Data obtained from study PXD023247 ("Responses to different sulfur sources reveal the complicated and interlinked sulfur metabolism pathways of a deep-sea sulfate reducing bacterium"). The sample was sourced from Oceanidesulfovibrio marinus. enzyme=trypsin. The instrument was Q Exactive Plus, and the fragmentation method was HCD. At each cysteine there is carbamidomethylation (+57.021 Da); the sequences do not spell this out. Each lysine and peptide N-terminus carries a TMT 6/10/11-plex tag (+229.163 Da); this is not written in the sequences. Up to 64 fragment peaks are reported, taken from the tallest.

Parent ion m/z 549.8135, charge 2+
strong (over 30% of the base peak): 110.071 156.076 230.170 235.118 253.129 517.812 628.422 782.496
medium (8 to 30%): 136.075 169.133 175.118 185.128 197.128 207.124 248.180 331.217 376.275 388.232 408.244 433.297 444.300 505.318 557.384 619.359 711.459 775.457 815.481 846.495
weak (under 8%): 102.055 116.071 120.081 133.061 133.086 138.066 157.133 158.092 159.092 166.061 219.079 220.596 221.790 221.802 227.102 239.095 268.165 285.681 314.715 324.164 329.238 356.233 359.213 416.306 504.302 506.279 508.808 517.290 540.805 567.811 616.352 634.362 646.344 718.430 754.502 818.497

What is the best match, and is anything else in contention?
TILAM(ox)APH
Reliability: 0.99

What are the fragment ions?
156.076 -> y1; 253.129 -> y2; 324.164 -> y3; 331.217 -> b1; 444.300 -> b2; 557.384 -> b3; 628.422 -> b4; 775.457 -> b5; 846.495 -> b6; 138.066 -> y1-H2O; 235.118 -> y2-H2O; 711.459 -> b5-CH4SO; 782.496 -> b6-CH4SO; 416.306 -> a2; 818.497 -> a6; 517.812 -> parent-CH4SO^2+; 540.805 -> parent-H2O^2+; 110.071 -> imm. H; 230.170 -> intact tag

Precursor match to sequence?
The calculated m/z equals 549.8126; accordingly, the error equals +1.7 ppm.

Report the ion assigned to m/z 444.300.
That peak, m/z 444.300, is b2: the first 2 residues (TI), charge 1+.

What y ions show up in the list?
y1, y2 and y3.

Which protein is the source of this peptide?
MEMO1 family protein DQK91_09800 (amrB, A0A6P1ZI51), residues 38 to 45.